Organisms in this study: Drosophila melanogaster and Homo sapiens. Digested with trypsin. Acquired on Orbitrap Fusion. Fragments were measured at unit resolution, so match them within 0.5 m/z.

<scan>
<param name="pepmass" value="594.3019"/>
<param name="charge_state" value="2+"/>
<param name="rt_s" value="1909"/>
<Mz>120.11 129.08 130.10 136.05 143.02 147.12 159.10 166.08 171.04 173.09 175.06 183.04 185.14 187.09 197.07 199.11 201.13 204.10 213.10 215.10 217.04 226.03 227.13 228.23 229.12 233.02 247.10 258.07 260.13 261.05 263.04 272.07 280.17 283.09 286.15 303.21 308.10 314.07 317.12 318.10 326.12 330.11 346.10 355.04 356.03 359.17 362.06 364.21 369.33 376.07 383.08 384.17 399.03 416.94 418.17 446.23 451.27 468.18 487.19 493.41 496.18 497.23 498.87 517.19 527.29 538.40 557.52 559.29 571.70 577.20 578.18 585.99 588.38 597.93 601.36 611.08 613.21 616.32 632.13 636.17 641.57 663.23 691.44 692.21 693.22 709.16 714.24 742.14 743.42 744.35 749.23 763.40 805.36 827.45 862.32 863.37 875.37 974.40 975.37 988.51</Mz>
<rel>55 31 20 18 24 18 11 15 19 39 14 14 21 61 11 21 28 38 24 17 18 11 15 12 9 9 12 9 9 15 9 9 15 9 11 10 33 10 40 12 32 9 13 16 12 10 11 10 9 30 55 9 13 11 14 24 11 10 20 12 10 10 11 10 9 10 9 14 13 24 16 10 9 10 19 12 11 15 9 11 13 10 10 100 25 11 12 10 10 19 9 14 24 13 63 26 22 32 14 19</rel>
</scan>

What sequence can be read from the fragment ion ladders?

A precursor at m/z 594.3019 with charge 2+ means a neutral mass of 1186.589 Da.

Starting from water plus a proton (19.018), the y series reads from the C-terminus:
y1 147.12: +128.10 = K/Q
y2 204.10: +56.98 = G
y3 317.12: +113.02 = L/I
y4 446.23: +129.11 = E
y5 577.20: +130.97 = M
y6 692.21: +115.01 = D
y7 805.36: +113.15 = L/I
y8 862.32: +56.96 = G
Remainder from the last y ion to MH+: 325.28 = a gap of unknown composition

The b series is read from the N-terminus and starts from a proton (1.007):
b2 213.10: +212.09 = a gap (could be D + P, or L/I + V, in either order)
b3 326.12: +113.02 = L/I
b4 383.08: +56.96 = G
b5 496.18: +113.10 = L/I

What the steps support is <gap 212.09>LGLDMELG(K/Q); they leave the rest open. Any L could be I.

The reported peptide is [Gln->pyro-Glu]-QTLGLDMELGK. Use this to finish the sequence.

[Gln->pyro-Glu]-QT weighs 212.080, for the gap of 212.09.
Peptide mass: 1186.590 Da (calculated).

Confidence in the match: 0.99
Ion assignments: 129.08: y1-H2O; 147.12: y1; 187.09: y2-NH3; 204.10: y2; 213.10: b2; 308.10: b3-H2O; 317.12: y3; 326.12: b3; 383.08: b4; 384.17: b4 13C; 446.23: y4; 496.18: b5; 577.20: y5; 692.21: y6; 693.22: y6 13C; 805.36: y7; 862.32: y8; 863.37: y8 13C